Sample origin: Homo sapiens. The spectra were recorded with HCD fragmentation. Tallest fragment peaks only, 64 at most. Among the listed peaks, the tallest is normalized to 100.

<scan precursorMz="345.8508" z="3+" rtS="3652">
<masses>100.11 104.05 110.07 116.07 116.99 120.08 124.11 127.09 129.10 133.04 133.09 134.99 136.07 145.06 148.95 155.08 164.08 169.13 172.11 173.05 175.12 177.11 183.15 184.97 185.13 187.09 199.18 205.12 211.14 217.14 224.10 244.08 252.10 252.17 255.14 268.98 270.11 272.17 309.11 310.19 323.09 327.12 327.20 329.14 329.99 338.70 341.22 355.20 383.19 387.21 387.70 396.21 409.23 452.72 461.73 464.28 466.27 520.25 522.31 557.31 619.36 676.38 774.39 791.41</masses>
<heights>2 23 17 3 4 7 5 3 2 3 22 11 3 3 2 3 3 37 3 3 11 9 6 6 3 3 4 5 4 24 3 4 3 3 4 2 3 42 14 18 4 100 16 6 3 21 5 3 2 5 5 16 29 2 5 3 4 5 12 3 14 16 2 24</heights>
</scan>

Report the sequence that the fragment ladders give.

Charge 3+ and m/z 345.8508 put the neutral mass of the precursor at 1034.531 Da.

y ladder (C-terminus first), start = water + proton (19.018):
y1 175.12: +156.10 = R
y2 272.17: +97.05 = P
y3 409.23: +137.06 = H
y4 522.31: +113.08 = L/I
y5 619.36: +97.05 = P
y6 676.38: +57.02 = G
y7 791.41: +115.03 = a mass that would fit D
From the last y ion to the whole peptide (MH+): 244.13 = a gap, perhaps F + P, or L/I + M

That gives [244.13 Da][115.03 Da]GPLHPR; these steps do not settle the rest. Read L as L or I.

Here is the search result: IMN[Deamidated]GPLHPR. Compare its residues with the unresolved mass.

244.13 Da is IM, whose residues add up to 244.125.
115.03 Da is N[Deamidated], whose residues add up to 115.027.
Calculated mass 1034.533 Da; observed 1034.531 Da.

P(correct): 99%
What each peak is:
272.17 → y2
409.23 → y3
217.14 → a2
791.41 → y7
104.05 → Imm-M
338.70 → y6^2+
310.19 → y5^2+
110.07 → Imm-H
396.21 → y7^2+
676.38 → y6
619.36 → y5
522.31 → y4
175.12 → y1
183.15 → int PL-CO
205.12 → y3^2+
387.70 → y7-NH3^2+
461.73 → y8^2+
211.14 → int PL
255.14 → y2-NH3
270.11 → int N[Deamidated]GP
145.06 → int N[Deamidated]G-CO
127.09 → int GP-CO
155.08 → int GP
173.05 → int N[Deamidated]G
774.39 → y7-NH3
383.19 → int N[Deamidated]GPL